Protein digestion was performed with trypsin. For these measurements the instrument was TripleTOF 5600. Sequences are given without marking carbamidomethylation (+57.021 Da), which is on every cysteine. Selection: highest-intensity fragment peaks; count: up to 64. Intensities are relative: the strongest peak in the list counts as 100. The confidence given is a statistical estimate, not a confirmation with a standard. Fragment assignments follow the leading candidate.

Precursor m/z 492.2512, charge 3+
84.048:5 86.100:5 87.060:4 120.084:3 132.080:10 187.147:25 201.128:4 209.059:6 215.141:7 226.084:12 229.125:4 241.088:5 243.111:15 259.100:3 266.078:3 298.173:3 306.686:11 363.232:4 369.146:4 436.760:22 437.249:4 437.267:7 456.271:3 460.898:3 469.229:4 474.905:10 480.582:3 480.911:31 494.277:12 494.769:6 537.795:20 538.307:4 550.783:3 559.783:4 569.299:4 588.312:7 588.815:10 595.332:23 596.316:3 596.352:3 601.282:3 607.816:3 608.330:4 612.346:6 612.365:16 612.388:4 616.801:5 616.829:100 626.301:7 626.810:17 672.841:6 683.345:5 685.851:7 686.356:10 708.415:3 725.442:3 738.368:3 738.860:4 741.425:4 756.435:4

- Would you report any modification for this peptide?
  No.

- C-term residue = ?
  Arginine, R.

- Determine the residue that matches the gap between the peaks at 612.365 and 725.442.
  Peak-to-peak difference 113.077; matches leucine or isoleucine (L/I), residue mass 113.084.

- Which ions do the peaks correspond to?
  F immonium: 120.08
b2-NH3: 226.08
b2: 243.11
y5-NH3^2: 298.17
y5^2: 306.69
y6^2: 363.23
y7^2: 436.76
y8^2: 494.28
y9^2: 537.80
y10^2: 588.31
y5-NH3: 595.33
y11-H2O^2: 607.82
y5: 612.37
y11^2: 616.83
y6-NH3: 708.42
y6: 725.44

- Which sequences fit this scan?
  NQGTSDFLPSRPR
Probability: 99%
Other possibilities: n/a

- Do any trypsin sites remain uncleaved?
  No site was missed.

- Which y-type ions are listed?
  y5, y6, y7, y8, y9, y10 and y11.

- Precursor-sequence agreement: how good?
  The error is -0.5 ppm, given a calculated m/z of 492.2514.